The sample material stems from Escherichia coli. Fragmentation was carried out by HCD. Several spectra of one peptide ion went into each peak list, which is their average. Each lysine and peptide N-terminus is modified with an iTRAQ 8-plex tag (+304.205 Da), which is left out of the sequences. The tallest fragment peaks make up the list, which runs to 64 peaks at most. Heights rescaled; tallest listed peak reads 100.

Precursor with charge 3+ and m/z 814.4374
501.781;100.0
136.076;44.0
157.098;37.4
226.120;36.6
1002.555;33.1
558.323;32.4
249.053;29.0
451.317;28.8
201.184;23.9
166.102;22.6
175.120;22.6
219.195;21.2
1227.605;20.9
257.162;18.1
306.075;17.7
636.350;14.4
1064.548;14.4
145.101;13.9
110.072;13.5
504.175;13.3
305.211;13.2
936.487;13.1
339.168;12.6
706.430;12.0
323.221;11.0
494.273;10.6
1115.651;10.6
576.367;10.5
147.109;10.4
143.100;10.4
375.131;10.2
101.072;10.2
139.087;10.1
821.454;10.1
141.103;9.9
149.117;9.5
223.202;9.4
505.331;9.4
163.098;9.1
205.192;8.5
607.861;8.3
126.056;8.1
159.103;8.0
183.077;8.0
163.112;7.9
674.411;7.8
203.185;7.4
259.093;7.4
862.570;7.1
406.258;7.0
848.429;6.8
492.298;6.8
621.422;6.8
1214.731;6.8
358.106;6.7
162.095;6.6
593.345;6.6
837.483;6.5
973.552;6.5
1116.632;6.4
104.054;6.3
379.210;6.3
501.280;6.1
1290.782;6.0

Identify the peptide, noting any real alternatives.
REIPSDIVYQDDLVTAFR (99%)

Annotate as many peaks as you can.
101.072	Q immonium
136.076	Y immonium
175.120	y1
305.211	cleaved tag
494.273	y4
501.781	b6++
558.323	b7++
593.345	y5
607.861	b8++
706.430	y6
821.454	y7
936.487	y8
1002.555	b6
1064.548	y9
1115.651	b7
1214.731	b8
1227.605	y10

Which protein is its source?
Purine nucleoside phosphoramidase (hinT, P0ACE7), residues 13 to 30.

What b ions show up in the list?
b6, b7 and b8.